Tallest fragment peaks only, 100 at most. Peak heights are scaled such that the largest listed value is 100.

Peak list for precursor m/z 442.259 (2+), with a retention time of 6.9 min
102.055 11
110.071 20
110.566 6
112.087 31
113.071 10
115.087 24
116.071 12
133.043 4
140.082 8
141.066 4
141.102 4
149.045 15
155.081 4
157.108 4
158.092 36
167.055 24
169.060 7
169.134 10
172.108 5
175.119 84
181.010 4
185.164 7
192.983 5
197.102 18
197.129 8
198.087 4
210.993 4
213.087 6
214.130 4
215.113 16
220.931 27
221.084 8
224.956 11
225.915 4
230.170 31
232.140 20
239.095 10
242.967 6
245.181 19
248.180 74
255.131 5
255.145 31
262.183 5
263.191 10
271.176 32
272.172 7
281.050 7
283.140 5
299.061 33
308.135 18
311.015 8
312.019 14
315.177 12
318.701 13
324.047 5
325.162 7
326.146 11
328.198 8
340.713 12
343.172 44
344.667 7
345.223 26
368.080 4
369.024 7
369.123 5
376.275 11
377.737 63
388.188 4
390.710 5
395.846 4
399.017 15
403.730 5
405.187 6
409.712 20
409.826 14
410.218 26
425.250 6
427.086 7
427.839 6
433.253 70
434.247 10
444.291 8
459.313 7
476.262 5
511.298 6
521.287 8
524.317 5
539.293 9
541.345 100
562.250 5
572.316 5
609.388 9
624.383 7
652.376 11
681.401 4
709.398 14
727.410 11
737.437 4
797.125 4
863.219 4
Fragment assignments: 175.12 (y1 +R); 232.14 (y2 +G); 345.22 (y3 +L); 444.29 (y4 +V); 541.35 (y5 +P); 271.18 (y5²⁺); 377.74 (y7²⁺ +GR); 343.17 (b3 +EGR); 539.29 (b5 +PV); 652.38 (b6 +L); 709.40 (b7 +G); 157.11 (y1-H2O); 158.09 (y1-NH3); 214.13 (y2-H2O); 215.11 (y2-NH3); 328.20 (y3-NH3); 524.32 (y5-NH3); 340.71 (y6-NH3²⁺); 737.44 (y7-NH3); 169.06 (b2-H2O); 325.16 (b3-H2O); 326.15 (b3-NH3); 521.29 (b5-H2O); 102.06 (a1); 315.18 (a3); 511.30 (a5); 624.38 (a6); 681.40 (a7); 433.25 (parent-H2O²⁺); 169.13 (internal PV-CO); 197.13 (internal PV); 112.09 (imm R-NH3)
Putative peptide: EGRPVLGR
Estimated probability: 0.99
Modifications: none
Molecular formula: C37H66N14O11
Intensity explained: 48%
Backbone bonds with an ion: 6 of 7
Neutral mass: 882.503 Da
Residues whose order the peaks leave open: G2-R3

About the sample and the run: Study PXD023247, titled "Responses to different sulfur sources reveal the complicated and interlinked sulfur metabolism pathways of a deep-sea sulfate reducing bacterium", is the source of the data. Source organism: Oceanidesulfovibrio marinus. The sample: run type: fraction series; strain: CS1; material: cells. Digestion enzyme: trypsin. These are HCD spectra acquired on Q Exactive Plus.